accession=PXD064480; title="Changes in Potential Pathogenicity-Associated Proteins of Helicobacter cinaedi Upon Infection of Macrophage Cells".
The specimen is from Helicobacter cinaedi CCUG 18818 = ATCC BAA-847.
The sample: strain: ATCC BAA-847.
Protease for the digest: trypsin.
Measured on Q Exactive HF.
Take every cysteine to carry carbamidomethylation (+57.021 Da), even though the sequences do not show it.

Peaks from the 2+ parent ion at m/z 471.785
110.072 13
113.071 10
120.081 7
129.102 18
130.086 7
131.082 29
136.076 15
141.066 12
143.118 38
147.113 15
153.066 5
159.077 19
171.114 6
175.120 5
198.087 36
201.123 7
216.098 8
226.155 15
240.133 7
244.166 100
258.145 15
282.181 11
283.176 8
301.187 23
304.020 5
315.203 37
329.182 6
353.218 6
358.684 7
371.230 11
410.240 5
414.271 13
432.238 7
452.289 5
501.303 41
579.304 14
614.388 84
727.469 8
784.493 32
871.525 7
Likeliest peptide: ASGILSVAPK (99%)
Mods: none
Chemical formula: C42H75N11O13
Bonds covered: 9 of 9
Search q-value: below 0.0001
Protein match: Cobalt-zinc-cadmium resistance protein (czcB, A0AAI8QG27)
Neutral mass: 941.555 Da
Explained peaks: 129.102 [y1-H2O] | 130.086 [y1-NH3] | 131.082 [a2] | 141.066 [b2-H2O] | 143.118 [int(GI-CO)] | 147.113 [y1] | 159.077 [b2] | 171.114 [int(GI)] | 198.087 [b3-H2O] | 201.123 [int(LS)] | 216.098 [b3] | 226.155 [y2-H2O] | 240.133 [int(SGI-H2O)] | 244.166 [y2] | 258.145 [int(SGI)] | 301.187 [a4] | 315.203 [y3] | 329.182 [b4] | 371.230 [int(SGIL)] | 414.271 [y4] | 501.303 [y5] | 614.388 [y6] | 727.469 [y7] | 784.493 [y8] | 871.525 [y9]